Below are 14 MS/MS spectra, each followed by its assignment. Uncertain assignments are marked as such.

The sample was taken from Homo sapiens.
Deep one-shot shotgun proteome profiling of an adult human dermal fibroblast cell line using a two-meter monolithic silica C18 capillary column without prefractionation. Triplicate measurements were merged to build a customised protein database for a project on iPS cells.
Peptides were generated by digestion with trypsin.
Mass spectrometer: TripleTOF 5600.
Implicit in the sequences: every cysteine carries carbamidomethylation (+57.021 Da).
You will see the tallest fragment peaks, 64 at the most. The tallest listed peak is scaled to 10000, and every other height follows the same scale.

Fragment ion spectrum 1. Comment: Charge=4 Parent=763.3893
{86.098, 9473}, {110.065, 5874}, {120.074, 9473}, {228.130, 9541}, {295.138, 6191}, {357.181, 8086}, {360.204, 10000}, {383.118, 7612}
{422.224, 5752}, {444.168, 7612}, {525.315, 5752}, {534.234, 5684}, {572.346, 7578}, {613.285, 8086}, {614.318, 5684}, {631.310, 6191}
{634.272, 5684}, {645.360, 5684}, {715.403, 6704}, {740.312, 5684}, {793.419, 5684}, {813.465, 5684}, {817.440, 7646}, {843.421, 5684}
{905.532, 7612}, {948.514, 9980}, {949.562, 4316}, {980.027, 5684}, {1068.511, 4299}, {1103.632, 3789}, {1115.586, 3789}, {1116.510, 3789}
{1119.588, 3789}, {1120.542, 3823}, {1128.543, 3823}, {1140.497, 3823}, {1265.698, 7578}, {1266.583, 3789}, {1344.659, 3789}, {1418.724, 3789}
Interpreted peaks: no assignments
Top hit: unknown

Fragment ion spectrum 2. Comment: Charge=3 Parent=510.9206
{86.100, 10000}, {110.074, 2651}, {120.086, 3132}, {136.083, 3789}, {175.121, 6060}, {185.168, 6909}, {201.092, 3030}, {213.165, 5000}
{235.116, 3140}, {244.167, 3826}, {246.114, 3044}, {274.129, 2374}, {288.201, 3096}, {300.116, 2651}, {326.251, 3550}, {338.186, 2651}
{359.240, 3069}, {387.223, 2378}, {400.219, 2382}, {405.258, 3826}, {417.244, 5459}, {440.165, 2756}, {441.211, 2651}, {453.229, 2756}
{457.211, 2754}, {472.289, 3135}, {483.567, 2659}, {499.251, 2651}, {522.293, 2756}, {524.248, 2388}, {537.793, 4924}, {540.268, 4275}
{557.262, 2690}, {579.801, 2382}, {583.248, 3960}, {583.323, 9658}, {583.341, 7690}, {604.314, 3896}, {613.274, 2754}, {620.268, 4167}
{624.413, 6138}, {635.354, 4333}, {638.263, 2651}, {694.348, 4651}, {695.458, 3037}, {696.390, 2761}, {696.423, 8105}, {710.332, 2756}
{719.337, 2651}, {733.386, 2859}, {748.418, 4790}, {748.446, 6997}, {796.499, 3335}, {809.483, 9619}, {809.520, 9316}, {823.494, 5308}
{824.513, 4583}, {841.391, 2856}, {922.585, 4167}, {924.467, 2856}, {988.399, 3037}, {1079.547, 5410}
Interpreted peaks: no assignments
Top hit: none found

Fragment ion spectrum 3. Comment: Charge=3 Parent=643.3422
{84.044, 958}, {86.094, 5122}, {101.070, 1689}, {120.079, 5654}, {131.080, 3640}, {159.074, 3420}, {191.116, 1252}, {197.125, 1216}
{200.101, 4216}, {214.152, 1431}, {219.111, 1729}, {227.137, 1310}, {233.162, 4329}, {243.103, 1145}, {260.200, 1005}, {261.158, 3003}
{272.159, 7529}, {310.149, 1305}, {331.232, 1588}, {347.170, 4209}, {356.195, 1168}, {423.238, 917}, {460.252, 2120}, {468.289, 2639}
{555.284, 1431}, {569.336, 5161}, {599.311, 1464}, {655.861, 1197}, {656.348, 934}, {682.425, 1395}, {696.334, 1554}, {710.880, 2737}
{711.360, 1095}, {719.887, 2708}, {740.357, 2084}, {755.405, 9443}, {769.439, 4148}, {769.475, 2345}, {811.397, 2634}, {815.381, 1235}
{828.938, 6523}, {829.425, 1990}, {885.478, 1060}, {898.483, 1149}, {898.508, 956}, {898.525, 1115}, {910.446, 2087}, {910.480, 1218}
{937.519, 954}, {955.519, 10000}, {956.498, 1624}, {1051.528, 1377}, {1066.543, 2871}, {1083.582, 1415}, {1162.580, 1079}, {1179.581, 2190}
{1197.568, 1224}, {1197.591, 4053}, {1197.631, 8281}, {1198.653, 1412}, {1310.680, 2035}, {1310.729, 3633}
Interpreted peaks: no assignments
Top hit: unidentified

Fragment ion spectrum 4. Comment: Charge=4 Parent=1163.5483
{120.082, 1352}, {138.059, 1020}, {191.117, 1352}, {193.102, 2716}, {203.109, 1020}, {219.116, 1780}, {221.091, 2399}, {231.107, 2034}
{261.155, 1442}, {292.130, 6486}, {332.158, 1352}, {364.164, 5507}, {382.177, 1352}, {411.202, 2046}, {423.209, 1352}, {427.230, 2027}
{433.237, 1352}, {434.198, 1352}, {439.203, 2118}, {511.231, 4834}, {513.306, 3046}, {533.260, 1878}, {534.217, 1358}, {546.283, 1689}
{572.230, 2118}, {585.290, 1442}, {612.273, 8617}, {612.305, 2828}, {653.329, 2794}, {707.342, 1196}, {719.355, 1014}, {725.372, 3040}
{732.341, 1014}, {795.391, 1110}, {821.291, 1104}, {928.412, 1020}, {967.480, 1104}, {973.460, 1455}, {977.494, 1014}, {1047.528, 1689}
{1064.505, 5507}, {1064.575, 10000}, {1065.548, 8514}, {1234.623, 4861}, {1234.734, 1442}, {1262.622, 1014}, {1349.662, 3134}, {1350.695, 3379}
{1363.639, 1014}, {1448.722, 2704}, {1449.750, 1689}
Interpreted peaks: no assignments
Top hit: no reliable match

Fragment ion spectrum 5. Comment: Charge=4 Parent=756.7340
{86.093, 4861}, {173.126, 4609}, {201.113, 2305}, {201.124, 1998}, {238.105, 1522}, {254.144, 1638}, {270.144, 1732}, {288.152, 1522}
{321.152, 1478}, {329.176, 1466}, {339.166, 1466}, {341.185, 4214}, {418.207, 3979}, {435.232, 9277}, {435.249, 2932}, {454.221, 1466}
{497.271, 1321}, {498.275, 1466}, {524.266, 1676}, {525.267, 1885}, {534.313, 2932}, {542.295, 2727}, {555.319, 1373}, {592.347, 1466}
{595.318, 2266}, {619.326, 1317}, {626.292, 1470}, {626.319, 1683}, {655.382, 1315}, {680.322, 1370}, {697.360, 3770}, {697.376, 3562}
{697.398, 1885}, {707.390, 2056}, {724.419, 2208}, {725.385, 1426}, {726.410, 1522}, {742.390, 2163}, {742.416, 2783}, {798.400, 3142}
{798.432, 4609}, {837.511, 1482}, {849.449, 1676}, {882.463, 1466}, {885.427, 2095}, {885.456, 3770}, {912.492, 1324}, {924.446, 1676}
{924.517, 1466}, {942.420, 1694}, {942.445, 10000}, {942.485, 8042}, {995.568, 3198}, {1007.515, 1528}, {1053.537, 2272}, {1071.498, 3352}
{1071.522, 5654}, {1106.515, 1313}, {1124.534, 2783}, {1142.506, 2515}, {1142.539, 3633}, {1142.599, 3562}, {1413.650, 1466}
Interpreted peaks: no assignments
Top hit: no peptide assigned

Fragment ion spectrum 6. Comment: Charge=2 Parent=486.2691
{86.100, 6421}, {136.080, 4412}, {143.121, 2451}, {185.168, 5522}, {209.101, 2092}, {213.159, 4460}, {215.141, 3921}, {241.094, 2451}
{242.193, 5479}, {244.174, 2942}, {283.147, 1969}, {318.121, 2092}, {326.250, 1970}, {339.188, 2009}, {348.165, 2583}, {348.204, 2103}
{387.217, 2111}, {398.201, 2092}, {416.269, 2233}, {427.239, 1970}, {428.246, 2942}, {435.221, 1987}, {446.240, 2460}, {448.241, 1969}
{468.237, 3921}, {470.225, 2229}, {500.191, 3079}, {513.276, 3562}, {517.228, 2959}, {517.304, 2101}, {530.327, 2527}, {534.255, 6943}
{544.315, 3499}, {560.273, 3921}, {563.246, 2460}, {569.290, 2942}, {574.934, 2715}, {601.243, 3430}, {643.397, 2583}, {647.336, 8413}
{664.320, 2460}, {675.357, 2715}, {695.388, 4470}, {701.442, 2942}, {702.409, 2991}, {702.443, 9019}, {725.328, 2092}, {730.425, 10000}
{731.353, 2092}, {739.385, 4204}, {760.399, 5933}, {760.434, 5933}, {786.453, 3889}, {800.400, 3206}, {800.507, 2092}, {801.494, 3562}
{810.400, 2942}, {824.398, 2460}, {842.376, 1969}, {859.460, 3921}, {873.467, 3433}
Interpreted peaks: no assignments
Top hit: no peptide assigned

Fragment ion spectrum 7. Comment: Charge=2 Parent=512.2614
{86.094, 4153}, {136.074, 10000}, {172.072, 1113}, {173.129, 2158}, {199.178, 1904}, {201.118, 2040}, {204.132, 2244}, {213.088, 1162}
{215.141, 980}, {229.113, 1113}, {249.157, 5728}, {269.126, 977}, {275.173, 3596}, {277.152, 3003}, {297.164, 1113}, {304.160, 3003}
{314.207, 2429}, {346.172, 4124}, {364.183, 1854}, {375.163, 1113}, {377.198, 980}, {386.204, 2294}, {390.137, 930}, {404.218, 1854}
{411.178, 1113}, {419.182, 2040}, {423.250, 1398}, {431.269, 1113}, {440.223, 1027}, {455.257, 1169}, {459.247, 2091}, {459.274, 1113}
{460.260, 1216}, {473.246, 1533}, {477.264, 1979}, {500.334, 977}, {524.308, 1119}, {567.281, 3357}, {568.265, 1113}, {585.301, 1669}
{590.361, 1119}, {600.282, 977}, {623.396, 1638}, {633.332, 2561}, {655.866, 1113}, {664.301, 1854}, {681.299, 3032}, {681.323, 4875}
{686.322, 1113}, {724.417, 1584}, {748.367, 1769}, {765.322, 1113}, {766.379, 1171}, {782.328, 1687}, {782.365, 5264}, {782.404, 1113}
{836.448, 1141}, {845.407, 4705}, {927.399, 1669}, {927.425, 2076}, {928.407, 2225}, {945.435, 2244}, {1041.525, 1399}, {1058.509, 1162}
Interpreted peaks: no assignments
Top hit: unidentified

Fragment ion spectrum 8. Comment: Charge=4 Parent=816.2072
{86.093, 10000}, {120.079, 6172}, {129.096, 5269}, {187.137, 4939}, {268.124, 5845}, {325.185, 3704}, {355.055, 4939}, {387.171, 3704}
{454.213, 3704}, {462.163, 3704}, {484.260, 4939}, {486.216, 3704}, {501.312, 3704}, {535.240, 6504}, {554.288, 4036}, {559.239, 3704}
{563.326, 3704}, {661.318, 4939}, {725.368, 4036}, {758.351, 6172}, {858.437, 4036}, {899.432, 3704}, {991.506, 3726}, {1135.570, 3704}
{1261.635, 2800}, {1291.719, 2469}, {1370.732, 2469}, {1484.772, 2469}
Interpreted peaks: no assignments
Top hit: no peptide assigned

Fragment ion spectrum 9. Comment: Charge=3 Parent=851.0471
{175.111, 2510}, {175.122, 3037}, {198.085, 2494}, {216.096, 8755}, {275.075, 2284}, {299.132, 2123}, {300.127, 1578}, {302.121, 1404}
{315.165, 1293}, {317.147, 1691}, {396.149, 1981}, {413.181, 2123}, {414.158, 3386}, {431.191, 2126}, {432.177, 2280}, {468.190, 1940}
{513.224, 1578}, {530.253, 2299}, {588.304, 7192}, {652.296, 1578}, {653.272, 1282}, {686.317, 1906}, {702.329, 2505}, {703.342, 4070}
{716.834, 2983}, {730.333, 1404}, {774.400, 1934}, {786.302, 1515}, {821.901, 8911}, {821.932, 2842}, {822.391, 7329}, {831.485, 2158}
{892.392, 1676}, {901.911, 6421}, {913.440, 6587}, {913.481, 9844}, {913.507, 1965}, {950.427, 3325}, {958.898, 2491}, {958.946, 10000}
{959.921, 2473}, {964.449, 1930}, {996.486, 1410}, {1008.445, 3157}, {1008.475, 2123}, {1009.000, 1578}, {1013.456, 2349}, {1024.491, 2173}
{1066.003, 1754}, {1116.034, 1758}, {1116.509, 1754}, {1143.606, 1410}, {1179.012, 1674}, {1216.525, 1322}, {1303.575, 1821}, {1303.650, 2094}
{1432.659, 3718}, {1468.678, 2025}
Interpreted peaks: no assignments
Top hit: unassigned

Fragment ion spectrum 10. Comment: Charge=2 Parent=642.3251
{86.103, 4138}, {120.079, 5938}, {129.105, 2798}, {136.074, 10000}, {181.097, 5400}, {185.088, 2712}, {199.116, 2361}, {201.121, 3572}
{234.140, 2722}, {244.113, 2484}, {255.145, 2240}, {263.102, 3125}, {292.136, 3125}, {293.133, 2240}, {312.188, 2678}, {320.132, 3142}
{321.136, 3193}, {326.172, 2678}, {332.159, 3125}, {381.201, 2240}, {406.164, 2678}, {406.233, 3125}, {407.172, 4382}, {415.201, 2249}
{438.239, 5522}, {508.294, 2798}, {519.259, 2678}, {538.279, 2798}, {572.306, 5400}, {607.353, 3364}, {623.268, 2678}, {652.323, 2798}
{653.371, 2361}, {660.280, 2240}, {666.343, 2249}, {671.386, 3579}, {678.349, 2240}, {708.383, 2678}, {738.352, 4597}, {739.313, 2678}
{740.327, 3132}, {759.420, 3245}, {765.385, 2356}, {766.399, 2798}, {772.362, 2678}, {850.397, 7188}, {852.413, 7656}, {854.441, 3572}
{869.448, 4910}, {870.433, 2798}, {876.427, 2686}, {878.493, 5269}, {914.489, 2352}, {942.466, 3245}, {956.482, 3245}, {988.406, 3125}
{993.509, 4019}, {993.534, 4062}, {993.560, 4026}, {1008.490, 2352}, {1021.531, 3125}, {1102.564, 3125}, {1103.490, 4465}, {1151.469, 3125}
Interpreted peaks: no assignments
Top hit: unassigned

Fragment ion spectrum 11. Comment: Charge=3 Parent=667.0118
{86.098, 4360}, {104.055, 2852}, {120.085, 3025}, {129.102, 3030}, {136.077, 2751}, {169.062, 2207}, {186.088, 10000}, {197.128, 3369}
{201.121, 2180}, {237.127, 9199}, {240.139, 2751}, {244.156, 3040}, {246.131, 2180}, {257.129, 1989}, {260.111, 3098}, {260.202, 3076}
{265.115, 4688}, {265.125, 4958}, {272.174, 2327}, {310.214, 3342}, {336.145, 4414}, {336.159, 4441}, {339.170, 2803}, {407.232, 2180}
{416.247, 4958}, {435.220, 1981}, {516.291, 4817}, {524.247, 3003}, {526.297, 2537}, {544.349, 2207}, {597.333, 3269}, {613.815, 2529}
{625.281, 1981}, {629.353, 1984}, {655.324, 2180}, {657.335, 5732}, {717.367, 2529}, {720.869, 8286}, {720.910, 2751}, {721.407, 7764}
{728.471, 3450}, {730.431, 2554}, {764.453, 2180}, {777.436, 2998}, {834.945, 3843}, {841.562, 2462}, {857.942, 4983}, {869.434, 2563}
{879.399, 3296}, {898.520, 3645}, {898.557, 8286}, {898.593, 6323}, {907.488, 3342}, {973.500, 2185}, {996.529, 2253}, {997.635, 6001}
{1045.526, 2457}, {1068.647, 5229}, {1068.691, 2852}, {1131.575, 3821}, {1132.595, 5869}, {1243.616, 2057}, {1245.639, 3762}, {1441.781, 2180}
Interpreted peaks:
* 597.333 = b7
* 524.247 = y9++
* 869.434 = b17++
* 526.297 = b6
Top hit: KTGPAAAQVQVGKQEEDSR - 0.35; alternatively something unlisted - 0.65

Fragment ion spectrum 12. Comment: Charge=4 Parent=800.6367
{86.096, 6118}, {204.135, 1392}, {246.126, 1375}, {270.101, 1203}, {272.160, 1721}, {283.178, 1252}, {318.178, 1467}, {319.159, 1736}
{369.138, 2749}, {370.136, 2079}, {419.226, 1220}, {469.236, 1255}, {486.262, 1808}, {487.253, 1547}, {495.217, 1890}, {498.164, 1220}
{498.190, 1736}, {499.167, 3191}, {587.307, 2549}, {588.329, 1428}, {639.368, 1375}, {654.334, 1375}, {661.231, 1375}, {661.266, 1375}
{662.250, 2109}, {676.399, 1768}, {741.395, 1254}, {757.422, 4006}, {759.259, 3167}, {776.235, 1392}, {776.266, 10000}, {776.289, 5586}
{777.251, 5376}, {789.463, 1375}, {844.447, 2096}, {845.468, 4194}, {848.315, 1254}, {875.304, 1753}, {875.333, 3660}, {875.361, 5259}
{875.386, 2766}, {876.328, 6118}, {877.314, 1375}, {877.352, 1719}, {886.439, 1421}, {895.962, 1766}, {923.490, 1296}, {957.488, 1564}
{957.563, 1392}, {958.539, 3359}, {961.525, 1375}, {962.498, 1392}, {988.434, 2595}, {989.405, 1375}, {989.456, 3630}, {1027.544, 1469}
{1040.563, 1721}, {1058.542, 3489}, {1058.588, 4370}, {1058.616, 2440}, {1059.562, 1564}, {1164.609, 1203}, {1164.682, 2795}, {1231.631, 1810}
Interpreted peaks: no assignments
Top hit: no reliable match

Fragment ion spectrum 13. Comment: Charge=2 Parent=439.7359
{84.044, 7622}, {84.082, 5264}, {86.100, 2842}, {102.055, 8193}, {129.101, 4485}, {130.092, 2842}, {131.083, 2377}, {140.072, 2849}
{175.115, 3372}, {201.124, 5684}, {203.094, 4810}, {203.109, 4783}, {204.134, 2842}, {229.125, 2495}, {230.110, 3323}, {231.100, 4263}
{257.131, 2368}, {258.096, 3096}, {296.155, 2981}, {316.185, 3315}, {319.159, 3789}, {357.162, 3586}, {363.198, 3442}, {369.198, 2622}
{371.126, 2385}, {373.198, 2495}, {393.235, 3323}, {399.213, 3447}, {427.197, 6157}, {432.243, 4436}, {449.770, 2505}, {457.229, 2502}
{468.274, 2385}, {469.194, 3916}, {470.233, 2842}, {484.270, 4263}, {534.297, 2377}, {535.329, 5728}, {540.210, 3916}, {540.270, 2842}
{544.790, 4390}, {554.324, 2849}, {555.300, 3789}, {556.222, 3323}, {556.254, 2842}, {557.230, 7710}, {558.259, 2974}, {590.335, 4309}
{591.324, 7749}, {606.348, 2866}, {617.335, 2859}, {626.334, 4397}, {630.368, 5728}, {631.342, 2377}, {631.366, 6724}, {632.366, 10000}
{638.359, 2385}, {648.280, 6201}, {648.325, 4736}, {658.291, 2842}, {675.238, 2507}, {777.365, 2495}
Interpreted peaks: no assignments
Top hit: unknown

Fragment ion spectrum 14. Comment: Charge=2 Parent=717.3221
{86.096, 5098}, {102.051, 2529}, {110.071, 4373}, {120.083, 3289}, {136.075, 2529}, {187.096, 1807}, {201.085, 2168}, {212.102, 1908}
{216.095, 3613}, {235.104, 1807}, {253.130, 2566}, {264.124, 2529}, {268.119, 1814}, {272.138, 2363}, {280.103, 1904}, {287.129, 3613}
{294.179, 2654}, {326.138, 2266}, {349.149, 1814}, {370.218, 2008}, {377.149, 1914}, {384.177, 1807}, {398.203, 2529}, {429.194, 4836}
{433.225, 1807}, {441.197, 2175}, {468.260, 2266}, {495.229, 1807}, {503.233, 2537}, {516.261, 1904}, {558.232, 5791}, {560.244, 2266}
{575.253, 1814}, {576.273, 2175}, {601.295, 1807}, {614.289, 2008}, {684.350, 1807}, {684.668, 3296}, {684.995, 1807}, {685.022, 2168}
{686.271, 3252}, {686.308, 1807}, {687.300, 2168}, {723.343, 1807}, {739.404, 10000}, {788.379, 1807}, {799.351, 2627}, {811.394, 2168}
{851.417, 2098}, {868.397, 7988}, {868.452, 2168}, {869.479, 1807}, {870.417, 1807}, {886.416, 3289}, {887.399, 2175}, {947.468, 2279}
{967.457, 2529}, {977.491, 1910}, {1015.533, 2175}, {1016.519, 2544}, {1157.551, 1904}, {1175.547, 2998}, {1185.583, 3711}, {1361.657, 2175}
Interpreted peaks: no assignments
Top hit: no peptide assigned